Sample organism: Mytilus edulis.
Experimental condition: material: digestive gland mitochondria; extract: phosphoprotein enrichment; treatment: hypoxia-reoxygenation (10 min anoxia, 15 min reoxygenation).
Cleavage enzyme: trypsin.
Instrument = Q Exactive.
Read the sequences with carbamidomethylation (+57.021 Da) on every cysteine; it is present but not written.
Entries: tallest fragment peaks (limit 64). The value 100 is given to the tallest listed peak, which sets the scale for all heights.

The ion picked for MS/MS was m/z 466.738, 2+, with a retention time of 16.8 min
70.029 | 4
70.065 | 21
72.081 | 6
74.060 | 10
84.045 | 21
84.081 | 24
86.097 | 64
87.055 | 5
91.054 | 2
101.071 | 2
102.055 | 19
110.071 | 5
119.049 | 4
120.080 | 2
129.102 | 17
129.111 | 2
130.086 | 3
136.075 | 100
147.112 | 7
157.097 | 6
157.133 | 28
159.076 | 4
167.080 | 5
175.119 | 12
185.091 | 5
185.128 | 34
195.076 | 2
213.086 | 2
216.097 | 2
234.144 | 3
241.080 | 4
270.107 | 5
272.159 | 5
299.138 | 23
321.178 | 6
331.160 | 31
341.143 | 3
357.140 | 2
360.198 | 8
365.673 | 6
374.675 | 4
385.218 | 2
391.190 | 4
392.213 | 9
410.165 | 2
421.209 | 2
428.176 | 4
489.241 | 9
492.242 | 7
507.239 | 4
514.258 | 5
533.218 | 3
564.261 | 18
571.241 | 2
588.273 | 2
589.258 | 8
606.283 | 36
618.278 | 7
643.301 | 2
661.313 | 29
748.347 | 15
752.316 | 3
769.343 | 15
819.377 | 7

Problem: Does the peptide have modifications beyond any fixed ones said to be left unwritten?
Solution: No reportable modification.

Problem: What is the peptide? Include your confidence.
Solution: LASPGDASSK (firm, 99%)

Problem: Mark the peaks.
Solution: y1 147.112; y2 234.144; y3 321.178; y4 392.213; y5 507.239; y6 564.261; y7 661.313; y7^2 331.160; y8 748.347; y8^2 374.675; y9 819.377; b2 185.128; b3 272.159; y1-H2O 129.102; y1-NH3 130.086; y7-H2O 643.301; y8-H2O^2 365.673; a2 157.133; int SP-CO 157.097; int AS 159.076; int SP-H2O 167.080; int SP 185.091; int PGD 270.107; int PGDA 341.143; int SPGD 357.140; int PGDAS 428.176; imm P 70.065; imm K-NH3 84.081; imm L/I 86.097

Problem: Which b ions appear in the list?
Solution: b2 and b3.